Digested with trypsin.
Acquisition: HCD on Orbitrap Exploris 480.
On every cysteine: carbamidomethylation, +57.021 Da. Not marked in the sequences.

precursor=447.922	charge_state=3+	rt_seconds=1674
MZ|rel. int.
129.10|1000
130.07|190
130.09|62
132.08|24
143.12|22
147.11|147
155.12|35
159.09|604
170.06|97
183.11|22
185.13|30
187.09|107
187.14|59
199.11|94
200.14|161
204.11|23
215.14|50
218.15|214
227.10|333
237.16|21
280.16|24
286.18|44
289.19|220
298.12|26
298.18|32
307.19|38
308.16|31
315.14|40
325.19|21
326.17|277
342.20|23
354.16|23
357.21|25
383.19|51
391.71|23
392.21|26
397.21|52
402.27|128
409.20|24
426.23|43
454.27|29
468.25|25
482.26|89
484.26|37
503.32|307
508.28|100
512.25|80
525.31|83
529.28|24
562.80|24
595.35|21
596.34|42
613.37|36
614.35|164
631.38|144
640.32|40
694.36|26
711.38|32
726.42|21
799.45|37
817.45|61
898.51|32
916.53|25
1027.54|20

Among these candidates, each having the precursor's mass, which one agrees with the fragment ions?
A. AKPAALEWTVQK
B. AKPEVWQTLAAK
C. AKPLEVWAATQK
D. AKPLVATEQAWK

It is B, AKPEVWQTLAAK. The b and y ion matches total 2 for A, 13 for B, 2 for C and 2 for D.

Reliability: almost certain
Explained peaks: 147.11: y1+, 218.15: y2+, 289.19: y3+, 402.27: y4+, 503.32: y5+, 631.38: y6+, 817.45: y7+, 916.53: y8+, 200.14: b2+, 426.23: b4+, 525.31: b5+, 711.38: b6+, 562.80: b10++, 129.10: y1-H2O+, 130.09: y1-NH3+, 613.37: y6-H2O+, 614.35: y6-NH3+, 307.19: y6-H2O++, 799.45: y7-H2O+, 898.51: y8-H2O+, 183.11: b2-NH3+, 280.16: b3-NH3+, 409.20: b4-NH3+, 508.28: b5-NH3+, 185.13: internal LA, 187.14: internal TL-CO, 199.11: internal PE-CO, 215.14: internal TL, 227.10: internal PE, 286.18: internal TLA, 308.16: internal PEV-H2O, 315.14: internal WQ, 326.17: internal PEV, 357.21: internal TLAA, 454.27: internal KPEV, 512.25: internal PEVW, 529.28: internal WQTL, 159.09: immonium W